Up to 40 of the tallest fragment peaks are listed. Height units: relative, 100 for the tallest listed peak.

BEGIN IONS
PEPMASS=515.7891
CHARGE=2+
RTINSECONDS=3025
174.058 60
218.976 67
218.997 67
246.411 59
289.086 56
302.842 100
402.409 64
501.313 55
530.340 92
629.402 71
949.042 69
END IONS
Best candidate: (ac)-MDLVAGVRK 0.99
Mods: acetylation on the N-terminus
Molecular formula: C44H79N13O13S
Monoisotopic mass: 1029.5641 Da
Mass error: -0.4 ppm
Intensity explained: 37%
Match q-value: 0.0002
Observed mass: 1029.564 Da
Matched peaks: y_5 = 530.340 | y_6 = 629.402 | b_1 = 174.058 | b_2 = 289.086

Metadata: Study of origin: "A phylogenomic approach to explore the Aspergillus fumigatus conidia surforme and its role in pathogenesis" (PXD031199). The sample: material: conidial surface peptides (trypsin shaving); medium: potato dextrose agar. Peptides were produced with trypsin as the protease. Instrument of acquisition: Q Exactive HF.